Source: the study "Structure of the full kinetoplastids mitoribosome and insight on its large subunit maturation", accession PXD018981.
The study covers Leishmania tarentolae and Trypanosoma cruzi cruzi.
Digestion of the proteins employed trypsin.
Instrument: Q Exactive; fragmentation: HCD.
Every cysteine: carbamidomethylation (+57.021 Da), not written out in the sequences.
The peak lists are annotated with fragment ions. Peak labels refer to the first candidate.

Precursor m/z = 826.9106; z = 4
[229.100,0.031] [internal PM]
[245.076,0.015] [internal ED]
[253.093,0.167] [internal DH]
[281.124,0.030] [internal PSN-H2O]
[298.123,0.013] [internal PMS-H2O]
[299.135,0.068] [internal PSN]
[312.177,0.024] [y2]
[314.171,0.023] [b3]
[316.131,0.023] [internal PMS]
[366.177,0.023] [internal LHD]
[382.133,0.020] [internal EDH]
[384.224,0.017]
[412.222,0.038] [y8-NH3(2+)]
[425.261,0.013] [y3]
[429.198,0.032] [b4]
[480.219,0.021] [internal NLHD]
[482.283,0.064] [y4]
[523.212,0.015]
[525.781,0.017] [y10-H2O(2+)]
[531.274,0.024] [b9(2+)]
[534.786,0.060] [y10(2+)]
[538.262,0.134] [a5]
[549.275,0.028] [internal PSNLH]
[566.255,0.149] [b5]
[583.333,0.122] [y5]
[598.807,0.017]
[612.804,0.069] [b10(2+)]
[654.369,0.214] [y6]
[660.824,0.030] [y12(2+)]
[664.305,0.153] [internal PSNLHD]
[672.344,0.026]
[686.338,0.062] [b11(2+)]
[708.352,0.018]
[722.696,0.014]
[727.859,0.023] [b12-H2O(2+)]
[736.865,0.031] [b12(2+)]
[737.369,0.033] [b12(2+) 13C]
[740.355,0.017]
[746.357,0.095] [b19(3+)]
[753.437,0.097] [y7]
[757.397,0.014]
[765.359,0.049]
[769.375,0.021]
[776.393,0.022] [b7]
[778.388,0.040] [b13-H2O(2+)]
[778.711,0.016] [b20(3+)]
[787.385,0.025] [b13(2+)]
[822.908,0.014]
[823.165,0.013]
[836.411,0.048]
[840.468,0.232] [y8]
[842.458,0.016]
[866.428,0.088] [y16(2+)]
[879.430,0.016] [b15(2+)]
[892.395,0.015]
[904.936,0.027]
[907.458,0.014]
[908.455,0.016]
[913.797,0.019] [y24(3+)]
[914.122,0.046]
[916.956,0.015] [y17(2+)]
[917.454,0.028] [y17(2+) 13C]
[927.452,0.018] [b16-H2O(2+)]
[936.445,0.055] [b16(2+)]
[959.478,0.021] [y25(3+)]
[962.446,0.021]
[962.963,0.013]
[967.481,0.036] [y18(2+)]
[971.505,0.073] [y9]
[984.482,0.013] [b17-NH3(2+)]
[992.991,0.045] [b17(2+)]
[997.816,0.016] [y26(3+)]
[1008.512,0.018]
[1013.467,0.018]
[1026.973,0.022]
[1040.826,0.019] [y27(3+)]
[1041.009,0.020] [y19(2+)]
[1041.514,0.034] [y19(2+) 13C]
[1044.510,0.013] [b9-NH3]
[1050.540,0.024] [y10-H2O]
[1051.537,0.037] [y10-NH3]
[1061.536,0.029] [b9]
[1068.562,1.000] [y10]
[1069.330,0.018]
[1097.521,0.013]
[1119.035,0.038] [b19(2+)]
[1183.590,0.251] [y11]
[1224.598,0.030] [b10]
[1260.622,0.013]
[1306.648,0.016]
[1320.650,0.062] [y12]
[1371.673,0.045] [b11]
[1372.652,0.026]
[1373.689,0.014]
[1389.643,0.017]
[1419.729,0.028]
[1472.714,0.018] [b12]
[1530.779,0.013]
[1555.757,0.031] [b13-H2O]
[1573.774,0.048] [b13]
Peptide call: ALEDHPLREYFTTPSNLHDPMSVATGLHR (99%)
PTMs: none
Monoisotopic mass: 3303.6095 Da
Error: +1.1 ppm
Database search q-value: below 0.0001
Taxon: Leishmania tarentolae
Precursor neutral mass: 3303.613 Da